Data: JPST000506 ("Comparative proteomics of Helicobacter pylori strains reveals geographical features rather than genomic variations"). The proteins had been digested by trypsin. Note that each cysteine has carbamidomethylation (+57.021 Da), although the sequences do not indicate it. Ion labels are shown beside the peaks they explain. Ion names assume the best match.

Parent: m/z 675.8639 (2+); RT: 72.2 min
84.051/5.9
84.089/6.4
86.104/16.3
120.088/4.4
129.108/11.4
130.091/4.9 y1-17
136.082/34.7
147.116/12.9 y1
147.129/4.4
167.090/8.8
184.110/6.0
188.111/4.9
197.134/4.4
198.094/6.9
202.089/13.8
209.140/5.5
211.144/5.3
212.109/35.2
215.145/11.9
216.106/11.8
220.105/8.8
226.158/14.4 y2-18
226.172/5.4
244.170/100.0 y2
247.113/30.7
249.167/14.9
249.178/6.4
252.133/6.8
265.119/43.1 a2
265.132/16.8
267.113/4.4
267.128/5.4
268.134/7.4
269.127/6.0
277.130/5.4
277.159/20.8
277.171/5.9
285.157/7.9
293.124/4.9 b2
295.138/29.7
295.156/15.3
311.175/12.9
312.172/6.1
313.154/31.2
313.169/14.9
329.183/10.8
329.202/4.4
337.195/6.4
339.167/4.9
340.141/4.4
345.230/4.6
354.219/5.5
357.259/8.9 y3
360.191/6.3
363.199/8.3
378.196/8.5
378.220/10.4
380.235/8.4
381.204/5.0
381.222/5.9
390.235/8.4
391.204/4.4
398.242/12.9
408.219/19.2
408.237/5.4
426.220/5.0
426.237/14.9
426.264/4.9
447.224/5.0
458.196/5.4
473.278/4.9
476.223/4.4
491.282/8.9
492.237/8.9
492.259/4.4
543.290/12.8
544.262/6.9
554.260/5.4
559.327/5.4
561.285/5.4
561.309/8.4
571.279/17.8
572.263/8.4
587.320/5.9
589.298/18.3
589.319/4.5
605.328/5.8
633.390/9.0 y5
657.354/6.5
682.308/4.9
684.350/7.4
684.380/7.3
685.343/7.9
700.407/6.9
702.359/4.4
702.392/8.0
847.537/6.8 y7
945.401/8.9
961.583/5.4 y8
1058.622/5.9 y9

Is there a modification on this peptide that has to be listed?
No, there is none to report.

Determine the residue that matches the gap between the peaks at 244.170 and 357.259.
A difference of 113.089 is observed; it matches leucine or isoleucine (L/I), residue mass 113.084.

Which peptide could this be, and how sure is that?
EYPNTIYIIPK (secure, 99%)

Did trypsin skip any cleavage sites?
It has none.

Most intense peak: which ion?
The peak at m/z 244.170 comes from y2, that is, the last 2 residues (PK), charge 1+.

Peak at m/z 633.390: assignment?
The signal at m/z 633.390 is annotated y5: the last 5 residues (YIIPK), charge 1+.